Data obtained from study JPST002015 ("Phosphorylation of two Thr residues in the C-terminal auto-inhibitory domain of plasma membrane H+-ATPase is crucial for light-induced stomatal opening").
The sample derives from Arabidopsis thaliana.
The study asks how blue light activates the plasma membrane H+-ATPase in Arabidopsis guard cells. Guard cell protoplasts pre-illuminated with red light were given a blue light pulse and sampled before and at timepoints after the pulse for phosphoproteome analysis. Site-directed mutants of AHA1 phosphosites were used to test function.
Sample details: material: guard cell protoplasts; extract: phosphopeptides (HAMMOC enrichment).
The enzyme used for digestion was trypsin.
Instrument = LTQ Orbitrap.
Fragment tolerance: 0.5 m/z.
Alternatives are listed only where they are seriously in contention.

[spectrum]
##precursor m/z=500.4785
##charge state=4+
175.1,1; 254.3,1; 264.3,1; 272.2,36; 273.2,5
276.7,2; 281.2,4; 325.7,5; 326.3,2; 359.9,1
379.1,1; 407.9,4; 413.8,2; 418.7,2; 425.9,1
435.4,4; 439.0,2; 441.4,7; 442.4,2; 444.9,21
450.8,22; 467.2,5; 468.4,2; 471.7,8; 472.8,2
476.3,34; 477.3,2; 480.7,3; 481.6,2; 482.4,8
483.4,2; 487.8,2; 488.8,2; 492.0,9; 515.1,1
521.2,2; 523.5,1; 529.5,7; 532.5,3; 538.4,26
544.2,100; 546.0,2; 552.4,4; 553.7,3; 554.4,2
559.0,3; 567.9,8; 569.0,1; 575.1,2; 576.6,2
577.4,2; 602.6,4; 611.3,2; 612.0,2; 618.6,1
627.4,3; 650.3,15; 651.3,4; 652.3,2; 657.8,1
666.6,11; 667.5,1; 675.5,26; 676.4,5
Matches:
1) IRPDTYHNHSQPNS[Phospho]PR	secure, 99%
Calculated mass: 1997.8857 Da | Error: -0.4 ppm | Backbone bonds with an ion: 6 of 15 | Observed mass: 1997.885 Da | Residues whose order the peaks leave open: I1-D4, T5-Y6, H7-H9, P12-S14, P15-R16
Identified fragments: 272.2 is y2 | 650.3 is y5 | 627.4 is y10(2+) | 482.4 is b4 | 567.9 is b9(2+) | 611.3 is b10(2+) | 675.5 is b11(2+) | 450.8 is b11(3+) | 552.4 is y5-H3PO4 | 666.6 is b11-H2O(2+) | 544.2 is b14-H3PO4(3+) | 476.3 is p-H3PO4(4+) | 483.4 is b4 isotope | 651.3 is y5 isotope